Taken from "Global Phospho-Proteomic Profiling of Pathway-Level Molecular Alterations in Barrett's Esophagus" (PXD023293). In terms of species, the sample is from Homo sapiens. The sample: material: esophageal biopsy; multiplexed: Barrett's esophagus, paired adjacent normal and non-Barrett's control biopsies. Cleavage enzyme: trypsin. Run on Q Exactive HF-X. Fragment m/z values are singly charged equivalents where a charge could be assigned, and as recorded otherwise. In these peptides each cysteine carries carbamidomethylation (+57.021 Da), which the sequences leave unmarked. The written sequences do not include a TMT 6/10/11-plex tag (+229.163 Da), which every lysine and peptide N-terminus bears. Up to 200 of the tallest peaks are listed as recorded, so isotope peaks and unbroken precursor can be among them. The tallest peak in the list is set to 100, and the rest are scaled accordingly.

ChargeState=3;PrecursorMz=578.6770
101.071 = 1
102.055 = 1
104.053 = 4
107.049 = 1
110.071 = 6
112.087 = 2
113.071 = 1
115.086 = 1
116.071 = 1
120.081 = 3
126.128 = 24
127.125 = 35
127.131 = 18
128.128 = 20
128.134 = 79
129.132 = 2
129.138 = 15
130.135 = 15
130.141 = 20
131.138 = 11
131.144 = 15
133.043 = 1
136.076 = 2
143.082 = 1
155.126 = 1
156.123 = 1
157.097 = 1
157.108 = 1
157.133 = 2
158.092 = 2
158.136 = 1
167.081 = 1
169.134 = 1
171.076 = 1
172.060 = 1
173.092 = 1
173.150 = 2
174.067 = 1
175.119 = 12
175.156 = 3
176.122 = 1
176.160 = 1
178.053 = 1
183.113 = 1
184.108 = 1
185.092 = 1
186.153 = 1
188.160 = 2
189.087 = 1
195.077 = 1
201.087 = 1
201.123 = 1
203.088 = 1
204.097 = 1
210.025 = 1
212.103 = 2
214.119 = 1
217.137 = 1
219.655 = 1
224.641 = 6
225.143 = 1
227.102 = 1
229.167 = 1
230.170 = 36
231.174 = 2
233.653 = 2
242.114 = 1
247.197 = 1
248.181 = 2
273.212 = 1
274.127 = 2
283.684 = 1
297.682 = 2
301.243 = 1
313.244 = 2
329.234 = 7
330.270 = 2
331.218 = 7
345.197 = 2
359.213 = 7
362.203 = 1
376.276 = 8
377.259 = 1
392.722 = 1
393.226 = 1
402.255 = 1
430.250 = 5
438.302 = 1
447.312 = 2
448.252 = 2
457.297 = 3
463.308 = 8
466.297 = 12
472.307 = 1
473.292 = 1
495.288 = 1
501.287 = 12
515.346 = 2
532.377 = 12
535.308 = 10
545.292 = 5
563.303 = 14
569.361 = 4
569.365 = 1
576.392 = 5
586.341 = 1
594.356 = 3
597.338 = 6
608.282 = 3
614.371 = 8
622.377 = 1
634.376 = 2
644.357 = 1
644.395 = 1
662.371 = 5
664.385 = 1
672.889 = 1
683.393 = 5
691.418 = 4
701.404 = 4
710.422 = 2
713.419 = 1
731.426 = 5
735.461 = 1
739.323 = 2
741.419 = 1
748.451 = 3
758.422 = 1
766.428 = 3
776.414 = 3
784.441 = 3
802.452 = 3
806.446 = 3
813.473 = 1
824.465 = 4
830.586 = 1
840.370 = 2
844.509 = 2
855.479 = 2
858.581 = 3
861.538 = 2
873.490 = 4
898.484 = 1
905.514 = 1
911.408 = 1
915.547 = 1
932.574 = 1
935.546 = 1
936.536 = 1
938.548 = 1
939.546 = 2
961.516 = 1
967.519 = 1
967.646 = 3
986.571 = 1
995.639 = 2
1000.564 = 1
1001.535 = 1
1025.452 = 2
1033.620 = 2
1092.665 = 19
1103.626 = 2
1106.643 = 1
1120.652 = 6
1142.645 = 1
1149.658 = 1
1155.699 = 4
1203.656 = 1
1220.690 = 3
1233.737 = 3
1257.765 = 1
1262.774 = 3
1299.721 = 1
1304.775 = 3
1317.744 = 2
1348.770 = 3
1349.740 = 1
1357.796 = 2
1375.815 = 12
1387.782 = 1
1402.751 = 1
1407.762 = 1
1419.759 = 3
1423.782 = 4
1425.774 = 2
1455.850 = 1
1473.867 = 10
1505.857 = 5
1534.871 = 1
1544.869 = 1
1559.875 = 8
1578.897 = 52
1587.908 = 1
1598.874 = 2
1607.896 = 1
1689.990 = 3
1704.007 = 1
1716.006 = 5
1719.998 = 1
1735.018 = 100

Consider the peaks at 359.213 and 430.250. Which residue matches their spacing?
The distance between the peaks is 71.037, which fits the residue mass of alanine (A), 71.037.

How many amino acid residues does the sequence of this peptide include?
The peptide is 12 residues long.

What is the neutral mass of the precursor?
Result 1733.009 Da; calc: (m/z − 1.00728) × 3.

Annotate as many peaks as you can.
102.055: E immonium
112.087: R-NH3 immonium
126.128: tag reporter
127.125: tag reporter
127.131: tag reporter
128.128: tag reporter
128.134: tag reporter
129.132: tag reporter
129.138: tag reporter
130.135: tag reporter
130.141: tag reporter
131.138: tag reporter
131.144: tag reporter
157.108: y1-H2O+
158.092: y1-NH3+
175.119: y1+
176.122: y1+ isotope
230.170: whole tag
231.174: whole tag isotope
331.218: y3++
359.213: b1+
402.255: a2+
430.250: b2+
473.292: a3+
501.287: b3+
515.346: y2-NH3+
532.377: y2+
614.371: b4+
644.395: y3-NH3+
683.393: b5-H2O+
701.404: b5+
731.426: y4-NH3+
748.451: y4+
784.441: b6-H2O+
802.452: b6+
844.509: y5-NH3+
855.479: b7-H2O+
861.538: y5+
873.490: b7+
915.547: y6-NH3+
932.574: y6+
986.571: b8+
1033.620: y7+
1103.626: y8-NH3+
1120.652: y8+
1233.737: y9+
1304.775: y10+
1357.796: y11-H2O+
1375.815: y11+

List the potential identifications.
1. EAALSTALSEKR: 0.99